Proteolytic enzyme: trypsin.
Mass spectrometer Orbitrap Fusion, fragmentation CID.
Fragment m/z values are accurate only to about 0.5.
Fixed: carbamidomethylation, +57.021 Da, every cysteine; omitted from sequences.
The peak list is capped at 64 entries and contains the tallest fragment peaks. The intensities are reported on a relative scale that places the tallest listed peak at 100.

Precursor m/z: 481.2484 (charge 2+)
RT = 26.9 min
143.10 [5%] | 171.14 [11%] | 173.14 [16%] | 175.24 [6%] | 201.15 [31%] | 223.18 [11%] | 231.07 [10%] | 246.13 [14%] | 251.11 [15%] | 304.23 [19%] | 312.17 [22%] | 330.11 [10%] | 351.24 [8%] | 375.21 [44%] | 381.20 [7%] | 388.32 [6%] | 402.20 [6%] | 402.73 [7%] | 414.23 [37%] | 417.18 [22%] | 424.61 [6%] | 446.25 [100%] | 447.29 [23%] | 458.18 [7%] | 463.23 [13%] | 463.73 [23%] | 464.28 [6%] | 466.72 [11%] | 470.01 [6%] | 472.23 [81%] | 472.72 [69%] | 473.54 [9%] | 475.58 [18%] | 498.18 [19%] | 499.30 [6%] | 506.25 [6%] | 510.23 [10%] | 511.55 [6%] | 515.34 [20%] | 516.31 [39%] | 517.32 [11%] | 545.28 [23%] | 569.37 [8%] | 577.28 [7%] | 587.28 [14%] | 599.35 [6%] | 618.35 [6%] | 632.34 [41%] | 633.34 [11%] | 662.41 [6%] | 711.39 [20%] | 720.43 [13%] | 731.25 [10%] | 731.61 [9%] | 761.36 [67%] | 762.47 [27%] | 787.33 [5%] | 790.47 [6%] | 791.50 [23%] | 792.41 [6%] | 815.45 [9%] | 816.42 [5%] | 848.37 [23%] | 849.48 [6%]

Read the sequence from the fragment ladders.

Precursor record: m/z 481.2484 | charge 2+ | neutral mass 960.482 Da.

y series, read from the C-terminus, beginning at water plus a proton (19.018):
y1 175.24: +156.22 = R
y2 304.23: +128.99 = E
y3 375.21: +70.98 = A
y4 446.25: +71.04 = A
y5 545.28: +99.03 = V
y6 632.34: +87.06 = S
y7 761.36: +129.02 = E
y8 848.37: +87.01 = S
Gap from the last y ion to MH+: 113.12 = L/I

In the b series, reading runs from the N-terminus and begins at a proton (1.007):
b2 201.15: +200.14 = perhaps A + E, or L/I + S, or T + V (order unknown)
b3 330.11: +128.96 = E
b4 417.18: +87.07 = S
b5 516.31: +99.13 = V
b6 587.28: +70.97 = A
b8 787.33: +200.05 = perhaps A + E, or L/I + S, or T + V (order unknown)
The last b ion falls 156.15 short of MH+ minus water, which corresponds to R

ISESVAAER is the matched peptide, and its calculated mass is 960.488 Da. Note that the steps do not separate L from I.

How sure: 99%
Fragment ions:
mz,ion
173.14,a2
175.24,y1
201.15,b2
304.23,y2
312.17,b3-H2O
330.11,b3
375.21,y3
381.20,y7(2+)
417.18,b4
446.25,y4
447.29,y4 isotope
472.23,precursor-H2O(2+)
498.18,b5-H2O
499.30,b5-H2O isotope
516.31,b5
517.32,b5 isotope
545.28,y5
569.37,b6-H2O
587.28,b6
632.34,y6
633.34,y6 isotope
761.36,y7
762.47,y7 isotope
787.33,b8
848.37,y8
849.48,y8 isotope